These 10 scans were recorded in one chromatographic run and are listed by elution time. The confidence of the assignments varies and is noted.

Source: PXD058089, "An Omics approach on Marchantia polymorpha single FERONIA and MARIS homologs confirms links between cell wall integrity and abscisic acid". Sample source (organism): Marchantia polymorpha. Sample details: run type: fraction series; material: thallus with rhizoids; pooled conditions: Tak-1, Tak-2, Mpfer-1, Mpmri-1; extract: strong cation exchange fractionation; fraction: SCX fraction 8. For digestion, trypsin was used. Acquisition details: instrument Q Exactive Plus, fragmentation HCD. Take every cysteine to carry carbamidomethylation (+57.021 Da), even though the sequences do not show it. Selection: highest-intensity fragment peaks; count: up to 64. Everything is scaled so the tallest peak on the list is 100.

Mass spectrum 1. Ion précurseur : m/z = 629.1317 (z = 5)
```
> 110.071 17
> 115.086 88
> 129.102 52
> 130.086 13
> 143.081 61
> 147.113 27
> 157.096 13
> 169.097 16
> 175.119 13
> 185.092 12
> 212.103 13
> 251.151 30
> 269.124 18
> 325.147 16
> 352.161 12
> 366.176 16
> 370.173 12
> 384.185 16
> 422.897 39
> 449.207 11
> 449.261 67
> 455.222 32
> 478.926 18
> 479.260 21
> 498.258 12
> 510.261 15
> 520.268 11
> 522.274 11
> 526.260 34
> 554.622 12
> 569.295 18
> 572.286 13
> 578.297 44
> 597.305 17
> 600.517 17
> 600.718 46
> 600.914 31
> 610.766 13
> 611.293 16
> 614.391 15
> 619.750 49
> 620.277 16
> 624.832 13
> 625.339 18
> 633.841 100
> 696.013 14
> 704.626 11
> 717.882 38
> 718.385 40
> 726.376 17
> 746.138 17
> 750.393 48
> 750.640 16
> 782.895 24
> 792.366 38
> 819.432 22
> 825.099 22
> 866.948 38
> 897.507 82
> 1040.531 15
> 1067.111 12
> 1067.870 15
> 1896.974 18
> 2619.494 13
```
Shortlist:
* AAPSAQAAPEKEKPGTATPAPNGTPADKPNKK isolated at M+1 (90%)
Identified fragments: 147.11 y1 +K | 614.39 y5 | 897.51 y8 +PAD | 449.26 y8++ | 633.84 y12++ | 422.90 y12+++ | 717.88 y14++ +PA | 478.93 y14+++ | 825.10 y24+++ | 600.52 y30^5 | 143.08 b2 +AA | 526.26 b6 | 597.31 b7 +A | 696.01 b22+++ | 129.10 y1-H2O | 130.09 y1-NH3 | 624.83 y12-H2O++ | 115.09 a2 | 625.34 parent-H2O^5 | 157.10 PS-CO internal | 169.10 AP internal | 185.09 PS internal | 212.10 PN internal | 269.12 PNG internal | 370.17 PNGT internal | 384.19 PSAQ internal | 455.22 DKPN internal | 479.26 y14+++ M+1 | 600.72 y30^5 M+1 | 600.91 y30^5 M+2 | 718.39 y14++ M+1

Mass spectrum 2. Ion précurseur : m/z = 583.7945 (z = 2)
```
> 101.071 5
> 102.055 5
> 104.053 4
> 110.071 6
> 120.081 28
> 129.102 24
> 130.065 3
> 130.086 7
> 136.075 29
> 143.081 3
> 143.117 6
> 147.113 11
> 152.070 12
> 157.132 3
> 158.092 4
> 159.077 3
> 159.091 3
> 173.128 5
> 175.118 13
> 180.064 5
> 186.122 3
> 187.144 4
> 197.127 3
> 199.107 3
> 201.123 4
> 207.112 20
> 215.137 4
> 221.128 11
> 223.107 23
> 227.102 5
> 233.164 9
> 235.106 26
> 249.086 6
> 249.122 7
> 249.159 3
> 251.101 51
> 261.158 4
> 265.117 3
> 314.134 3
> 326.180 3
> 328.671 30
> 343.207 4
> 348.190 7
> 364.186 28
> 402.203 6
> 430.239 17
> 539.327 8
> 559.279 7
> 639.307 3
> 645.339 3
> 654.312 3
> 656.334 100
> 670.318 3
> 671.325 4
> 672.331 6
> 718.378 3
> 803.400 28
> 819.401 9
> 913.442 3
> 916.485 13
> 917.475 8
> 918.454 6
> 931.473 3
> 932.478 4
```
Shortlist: unknown

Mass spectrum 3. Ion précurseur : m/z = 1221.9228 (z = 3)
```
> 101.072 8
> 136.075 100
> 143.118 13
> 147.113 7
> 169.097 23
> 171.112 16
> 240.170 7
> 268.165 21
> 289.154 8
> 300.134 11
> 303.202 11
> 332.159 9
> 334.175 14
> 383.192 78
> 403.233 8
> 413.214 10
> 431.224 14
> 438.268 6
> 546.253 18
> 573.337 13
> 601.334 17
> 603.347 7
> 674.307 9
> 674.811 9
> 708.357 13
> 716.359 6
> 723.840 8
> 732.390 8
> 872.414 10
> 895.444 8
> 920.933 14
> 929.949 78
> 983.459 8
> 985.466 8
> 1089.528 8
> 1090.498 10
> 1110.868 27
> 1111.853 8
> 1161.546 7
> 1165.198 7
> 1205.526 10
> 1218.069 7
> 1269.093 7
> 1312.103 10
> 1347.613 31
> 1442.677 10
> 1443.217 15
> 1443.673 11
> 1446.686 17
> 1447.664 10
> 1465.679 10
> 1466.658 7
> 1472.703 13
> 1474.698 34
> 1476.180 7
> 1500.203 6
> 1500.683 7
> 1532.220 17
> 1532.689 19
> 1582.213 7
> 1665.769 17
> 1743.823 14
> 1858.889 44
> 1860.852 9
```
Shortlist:
* GIYPAVDPLDSTSTM[Oxidation]LQPW[Oxidation]IVGEEHYETAQGVK (65%)
* GIYPAVDPLDSTSTM[Oxidation]LQP[Oxidation]WIVGEEHYETAQGVK (10%)
Localization is not certain.
Identified fragments for the first candidate: 147.11 y1 +K | 303.20 y3 +GV | 603.35 y6 +TAQ | 732.39 y7 +E | 895.44 y8 +Y | 1161.55 y10 +EH | 1347.61 y12 +GE | 674.31 y12++ | 1446.69 y13 +V | 723.84 y13++ | 1858.89 y16 +PW[Oxidation]I | 929.95 y16++ | 1218.07 y21++ | 1312.10 y23++ +ST | 1474.70 y26++ +PLD | 1532.22 y27++ +D | 1665.77 y30++ +PAV | 1110.87 y30+++ | 171.11 b2 +GI | 334.18 b3 +Y | 431.22 b4 +P | 601.33 b6 +AV | 716.36 b7 +D | 1743.82 y15-H2O | 872.41 y15-H2O++ | 920.93 y16-H2O++ | 985.47 y17-NH3++ | 1465.68 y26-H2O++ | 1500.20 y27-CH4SO++ | 413.21 b4-H2O | 143.12 a2 | 403.23 a4 | 573.34 a6 | 169.10 PA internal | 268.17 PAV internal | 300.13 PW[Oxidation] internal | 332.16 YPA internal | 383.19 PAVD internal | 101.07 Q immonium | 136.08 Y immonium | 674.81 y12++ M+1

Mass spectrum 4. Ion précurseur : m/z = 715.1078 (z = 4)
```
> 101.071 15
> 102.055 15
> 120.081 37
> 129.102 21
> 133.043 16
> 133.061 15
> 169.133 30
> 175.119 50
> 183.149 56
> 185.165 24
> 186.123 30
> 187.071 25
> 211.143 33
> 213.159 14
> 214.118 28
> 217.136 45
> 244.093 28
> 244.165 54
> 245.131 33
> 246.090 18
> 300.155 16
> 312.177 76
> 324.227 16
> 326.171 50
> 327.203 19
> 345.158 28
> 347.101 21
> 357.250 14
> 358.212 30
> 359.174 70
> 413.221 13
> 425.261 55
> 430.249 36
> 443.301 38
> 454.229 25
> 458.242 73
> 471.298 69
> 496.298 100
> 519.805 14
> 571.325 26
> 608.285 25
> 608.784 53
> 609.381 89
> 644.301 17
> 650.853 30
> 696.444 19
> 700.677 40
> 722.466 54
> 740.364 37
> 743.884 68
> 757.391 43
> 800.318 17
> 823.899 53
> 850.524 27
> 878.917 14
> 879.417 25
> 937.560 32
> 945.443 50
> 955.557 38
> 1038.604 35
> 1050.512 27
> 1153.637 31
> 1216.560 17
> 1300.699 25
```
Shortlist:
* IMNVIGEPIDQCGEFDTSQLLAIHR isolated at M+1 (99%)
Identified fragments: 175.12 y1 +R | 312.18 y2 +H | 425.26 y3 +I | 496.30 y4 +A | 609.38 y5 +L | 722.47 y6 +L | 850.52 y7 +Q | 937.56 y8 +S | 1038.60 y9 +T | 519.81 y9++ | 1153.64 y10 +D | 1300.70 y11 +F | 650.85 y11++ | 743.88 y13++ +GE | 823.90 y14++ +C | 945.44 y16++ +DQ | 1050.51 y18++ +PI | 700.68 y18+++ | 245.13 b2 +IM | 359.17 b3 +N | 458.24 b4 +V | 571.33 b5 +I | 757.39 b7 +GE | 878.92 y15-H2O++ | 879.42 y15-NH3++ | 740.36 b7-NH3 | 217.14 a2 | 430.25 a4 | 183.15 PI-CO internal | 185.17 VI-CO internal | 186.12 NV-CO internal | 187.07 GE internal | 211.14 PI internal | 213.16 VI internal | 214.12 NV internal | 244.09 DQ internal | 246.09 MN internal | 300.16 IGE internal | 326.17 PID internal | 327.20 NVI internal | 345.16 MNV internal | 347.10 CGE internal | 454.23 PIDQ internal | 101.07 Q immonium | 102.06 E immonium | 120.08 F immonium | 133.04 C(cam) immonium

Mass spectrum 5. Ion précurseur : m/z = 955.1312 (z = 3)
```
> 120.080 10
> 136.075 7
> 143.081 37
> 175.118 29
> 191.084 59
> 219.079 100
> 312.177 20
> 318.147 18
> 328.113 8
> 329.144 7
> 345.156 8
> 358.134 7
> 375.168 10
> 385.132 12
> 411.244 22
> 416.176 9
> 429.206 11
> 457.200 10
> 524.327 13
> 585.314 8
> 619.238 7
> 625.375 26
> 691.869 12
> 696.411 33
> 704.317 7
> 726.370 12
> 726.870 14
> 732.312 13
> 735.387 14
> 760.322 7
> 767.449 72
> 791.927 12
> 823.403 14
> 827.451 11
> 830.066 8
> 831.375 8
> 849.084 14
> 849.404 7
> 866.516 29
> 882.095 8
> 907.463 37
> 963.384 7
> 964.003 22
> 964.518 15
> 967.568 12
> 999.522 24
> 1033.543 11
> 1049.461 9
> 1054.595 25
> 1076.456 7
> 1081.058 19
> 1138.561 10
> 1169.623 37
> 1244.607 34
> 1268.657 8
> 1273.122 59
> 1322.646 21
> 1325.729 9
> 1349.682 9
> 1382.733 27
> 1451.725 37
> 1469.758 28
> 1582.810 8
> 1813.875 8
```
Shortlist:
* SMVGPDDYAICALSGGVDSTVAATIVHR isolated at M+1 (99%)
Identified fragments: 175.12 y1 +R | 312.18 y2 +H | 411.24 y3 +V | 524.33 y4 +I | 625.38 y5 +T | 696.41 y6 +A | 767.45 y7 +A | 866.52 y8 +V | 967.57 y9 +T | 1054.60 y10 +S | 1169.62 y11 +D | 585.31 y11++ | 1382.73 y14 +GGV | 691.87 y14++ | 1469.76 y15 +S | 735.39 y15++ | 791.93 y16++ +L | 827.45 y17++ +A | 907.46 y18++ +C | 964.00 y19++ +I | 999.52 y20++ +A | 1081.06 y21++ +Y | 1138.56 y22++ +D | 1244.61 y24++ +PD | 1273.12 y25++ +G | 849.08 y25+++ | 1322.65 y26++ +V | 219.08 b2 +SM | 318.15 b3 +V | 375.17 b4 +G | 1049.46 b10 | 726.87 y15-NH3++ | 191.08 a2 | 143.08 AA internal | 328.11 PDD internal | 329.14 GGVD internal | 345.16 AIC internal | 385.13 GPDD internal | 136.08 Y immonium

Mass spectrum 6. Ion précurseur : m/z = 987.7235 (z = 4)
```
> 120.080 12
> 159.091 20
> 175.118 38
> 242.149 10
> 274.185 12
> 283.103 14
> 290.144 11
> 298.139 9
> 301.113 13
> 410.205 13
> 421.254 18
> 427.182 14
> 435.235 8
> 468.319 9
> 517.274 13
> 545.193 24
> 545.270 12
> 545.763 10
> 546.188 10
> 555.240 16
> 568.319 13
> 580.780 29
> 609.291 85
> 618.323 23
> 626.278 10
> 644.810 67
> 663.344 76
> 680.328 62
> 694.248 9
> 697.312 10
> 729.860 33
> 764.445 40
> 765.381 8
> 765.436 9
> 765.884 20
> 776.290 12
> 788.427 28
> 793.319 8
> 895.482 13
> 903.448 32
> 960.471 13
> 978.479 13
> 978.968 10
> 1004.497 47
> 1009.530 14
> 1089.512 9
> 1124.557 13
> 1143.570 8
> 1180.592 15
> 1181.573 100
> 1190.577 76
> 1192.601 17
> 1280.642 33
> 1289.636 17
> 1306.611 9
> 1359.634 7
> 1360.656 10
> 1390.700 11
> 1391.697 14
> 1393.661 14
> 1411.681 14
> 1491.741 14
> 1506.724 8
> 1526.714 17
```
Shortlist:
* MTPQP[Oxidation]GVPAEEAGNAVAAESSTGTWTTVWTDGLTNLDR isolated at M+1 (45%)
* M[Oxidation]TPQPGVPAEEAGNAVAAESSTGTWTTVWTDGLTNLDR isolated at M+1 (20%)
* MTPQPGVPAEEAGNAVAAESSTGTW[Oxidation]TTVWTDGLTNLDR isolated at M+1 (15%)
Localization is not certain.
Identified fragments for the first candidate: 175.12 y1 +R | 290.14 y2 +D | 517.27 y4 +NL | 618.32 y5 +T | 788.43 y7 +GL | 903.45 y8 +D | 1004.50 y9 +T | 1190.58 y10 +W | 1289.64 y11 +V | 1390.70 y12 +T | 1491.74 y13 +T | 1526.71 y29++ | 960.47 y17-NH3++ | 242.15 AVA internal | 298.14 PAE internal | 427.18 PAEE internal | 555.24 PAEEAG internal | 159.09 W immonium | 1391.70 y12 M+1

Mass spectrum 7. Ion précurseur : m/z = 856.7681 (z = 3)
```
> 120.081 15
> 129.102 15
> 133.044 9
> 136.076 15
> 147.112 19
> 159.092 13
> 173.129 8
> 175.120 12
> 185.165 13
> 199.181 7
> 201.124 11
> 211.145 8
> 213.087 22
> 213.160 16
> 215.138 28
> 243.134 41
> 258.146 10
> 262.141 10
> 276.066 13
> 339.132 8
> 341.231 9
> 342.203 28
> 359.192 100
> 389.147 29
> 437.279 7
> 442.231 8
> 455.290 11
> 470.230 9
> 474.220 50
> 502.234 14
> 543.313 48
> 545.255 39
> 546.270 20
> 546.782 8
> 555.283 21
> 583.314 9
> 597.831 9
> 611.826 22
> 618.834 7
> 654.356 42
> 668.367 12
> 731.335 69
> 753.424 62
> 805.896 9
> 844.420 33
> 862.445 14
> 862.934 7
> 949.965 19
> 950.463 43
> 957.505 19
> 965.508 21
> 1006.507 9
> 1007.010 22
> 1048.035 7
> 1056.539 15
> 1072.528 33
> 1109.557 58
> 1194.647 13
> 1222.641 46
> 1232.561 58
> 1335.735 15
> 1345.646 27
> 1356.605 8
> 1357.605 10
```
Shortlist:
* IARPTDVPDSGLLCDLLWADPDK isolated at M+1 (99%)
Identified fragments: 147.11 y1 +K | 262.14 y2 +D | 359.19 y3 +P | 474.22 y4 +D | 545.26 y5 +A | 731.34 y6 +W | 844.42 y7 +L | 957.51 y8 +L | 1072.53 y9 +D | 1232.56 y10 +C | 1345.65 y11 +L | 341.23 b3 +IAR | 654.36 b6 +PTD | 753.42 b7 +V | 965.51 b9 +PD | 1109.56 b11 +SG | 555.28 b11++ | 1222.64 b12 +L | 611.83 b12++ | 1335.74 b13 +L | 668.37 b13++ | 805.90 b15++ +CD | 862.45 b16++ +L | 129.10 y1-H2O | 1194.65 a12 | 213.09 PD internal | 258.15 SGL internal | 276.07 CD internal | 342.20 DLL internal | 389.15 LCD internal | 502.23 LLCD internal | 133.04 C(cam) immonium | 159.09 W immonium

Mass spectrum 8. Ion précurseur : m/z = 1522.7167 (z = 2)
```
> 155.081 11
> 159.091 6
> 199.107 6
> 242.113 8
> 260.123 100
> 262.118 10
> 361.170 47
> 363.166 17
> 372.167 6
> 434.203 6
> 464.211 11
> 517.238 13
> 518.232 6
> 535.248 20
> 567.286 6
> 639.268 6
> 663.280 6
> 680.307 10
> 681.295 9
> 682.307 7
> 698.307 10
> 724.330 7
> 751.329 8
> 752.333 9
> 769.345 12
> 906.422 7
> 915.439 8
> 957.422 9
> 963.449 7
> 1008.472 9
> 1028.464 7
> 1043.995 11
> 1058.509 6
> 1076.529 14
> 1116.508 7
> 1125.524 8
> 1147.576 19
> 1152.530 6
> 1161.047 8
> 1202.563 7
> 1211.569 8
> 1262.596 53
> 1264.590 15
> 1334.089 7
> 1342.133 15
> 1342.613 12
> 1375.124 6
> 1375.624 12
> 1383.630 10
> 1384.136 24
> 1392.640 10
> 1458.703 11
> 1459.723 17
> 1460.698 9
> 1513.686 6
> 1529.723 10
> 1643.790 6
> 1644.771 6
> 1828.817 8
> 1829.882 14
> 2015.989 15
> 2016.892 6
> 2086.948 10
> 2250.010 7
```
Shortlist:
* GPIENLSDHLADPVAN[Deamidated]NAWAYATNFTPGS isolated at M+1 (60%)
* GPIENLSDHLADPVANN[Deamidated]AWAYATNFTPGS isolated at M+1 (30%)
Identified fragments for the first candidate: 260.12 y3 +PGS | 361.17 y4 +T | 957.42 y9 | 1028.46 y10 +A | 155.08 b2 +GP | 963.45 b9 | 1076.53 b10 +L | 1147.58 b11 +A | 1262.60 b12 +D | 1458.70 b14 +PV | 1644.77 b16 +AN[Deamidated] | 1829.88 b18 +NA | 915.44 b18++ | 1008.47 b19++ +W | 2086.95 b20 +A | 1044.00 b20++ | 2250.01 b21 +Y | 1125.52 b21++ | 1161.05 b22++ +A | 1211.57 b23++ +T | 1342.13 b25++ +NF | 1392.64 b26++ +T | 242.11 y3-H2O | 1058.51 b10-H2O | 1342.61 b13-NH3 | 906.42 b18-H2O++ | 1116.51 b21-H2O++ | 1152.53 b22-NH3++ | 1202.56 b23-H2O++ | 1383.63 b26-H2O++ | 1384.14 b26-NH3++ | 1460.70 b28-H2O++ | 1513.69 parent-NH3++ | 199.11 TP internal | 262.12 NF internal | 363.17 TNF internal | 372.17 NAW internal | 434.20 ATNF internal | 464.21 TNFT internal | 159.09 W immonium

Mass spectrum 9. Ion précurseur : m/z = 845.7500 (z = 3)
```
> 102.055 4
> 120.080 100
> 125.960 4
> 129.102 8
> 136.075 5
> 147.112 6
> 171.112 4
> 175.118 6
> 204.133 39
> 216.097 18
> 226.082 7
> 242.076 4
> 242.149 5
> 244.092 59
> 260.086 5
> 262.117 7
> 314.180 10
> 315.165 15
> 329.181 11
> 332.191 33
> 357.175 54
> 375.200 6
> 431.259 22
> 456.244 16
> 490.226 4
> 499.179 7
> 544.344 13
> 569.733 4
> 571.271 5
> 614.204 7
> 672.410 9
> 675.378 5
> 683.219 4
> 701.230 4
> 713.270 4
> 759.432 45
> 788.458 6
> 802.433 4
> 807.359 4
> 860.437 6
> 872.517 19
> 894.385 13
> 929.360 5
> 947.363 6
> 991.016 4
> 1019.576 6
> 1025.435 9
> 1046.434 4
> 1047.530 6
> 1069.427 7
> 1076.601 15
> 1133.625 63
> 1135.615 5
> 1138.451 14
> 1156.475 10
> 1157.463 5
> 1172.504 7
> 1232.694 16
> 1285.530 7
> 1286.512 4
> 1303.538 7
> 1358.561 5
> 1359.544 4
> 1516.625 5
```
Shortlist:
* NEIVDTN[Ammonia-loss]GAGDSFVGGFLSQLVQGK (65%)
Identified fragments: 147.11 y1 +K | 204.13 y2 +G | 332.19 y3 +Q | 431.26 y4 +V | 544.34 y5 +L | 759.43 y7 +SQ | 872.52 y8 +L | 1019.58 y9 +F | 1076.60 y10 +G | 1133.63 y11 +G | 1232.69 y12 +V | 244.09 b2 +NE | 357.18 b3 +I | 456.24 b4 +V | 571.27 b5 +D | 1156.48 b12 | 1303.54 b13 +F | 129.10 y1-H2O | 314.18 y3-H2O | 315.17 y3-NH3 | 226.08 b2-H2O | 1138.45 b12-H2O | 1285.53 b13-H2O | 1286.51 b13-NH3 | 216.10 a2 | 329.18 a3 | 242.08 GDS-H2O internal | 242.15 QL internal | 260.09 GDS internal | 262.12 GGF internal | 375.20 GGFL internal | 102.06 E immonium | 120.08 F immonium

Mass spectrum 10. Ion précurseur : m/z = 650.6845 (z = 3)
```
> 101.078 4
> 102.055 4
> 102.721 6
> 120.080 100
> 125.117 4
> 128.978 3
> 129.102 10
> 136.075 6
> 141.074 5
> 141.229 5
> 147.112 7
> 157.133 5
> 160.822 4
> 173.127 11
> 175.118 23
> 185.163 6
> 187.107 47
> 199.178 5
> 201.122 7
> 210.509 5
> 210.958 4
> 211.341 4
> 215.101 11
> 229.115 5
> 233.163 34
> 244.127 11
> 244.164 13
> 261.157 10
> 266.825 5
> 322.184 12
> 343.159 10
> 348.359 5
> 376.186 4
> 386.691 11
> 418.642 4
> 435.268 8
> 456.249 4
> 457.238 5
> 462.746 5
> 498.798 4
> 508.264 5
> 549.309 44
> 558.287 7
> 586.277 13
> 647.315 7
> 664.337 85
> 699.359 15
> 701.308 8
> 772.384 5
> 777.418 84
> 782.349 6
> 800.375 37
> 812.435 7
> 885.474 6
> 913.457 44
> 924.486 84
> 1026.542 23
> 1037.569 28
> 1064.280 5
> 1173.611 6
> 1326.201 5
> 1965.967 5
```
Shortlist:
* DVN[Deamidated]KQDVLLFIDNIFR (50%)
* DVNKQ[Deamidated]DVLLFIDNIFR (50%)
Localization is not certain.
Identified fragments for the first candidate: 175.12 y1 +R | 322.18 y2 +F | 435.27 y3 +I | 549.31 y4 +N | 664.34 y5 +D | 777.42 y6 +I | 924.49 y7 +F | 462.75 y7++ | 1037.57 y8 +L | 215.10 b2 +DV | 586.28 b5 +N[Deamidated]KQ | 701.31 b6 +D | 800.38 b7 +V | 913.46 b8 +L | 457.24 b8++ | 1026.54 b9 +L | 1173.61 b10 +F | 647.32 y5-NH3 | 187.11 a2 | 558.29 a5 | 201.12 ID-CO internal | 229.12 ID internal | 233.16 LF-CO internal | 244.13 N[Deamidated]K internal | 261.16 LF internal | 343.16 QDV internal | 376.19 FID internal | 120.08 F immonium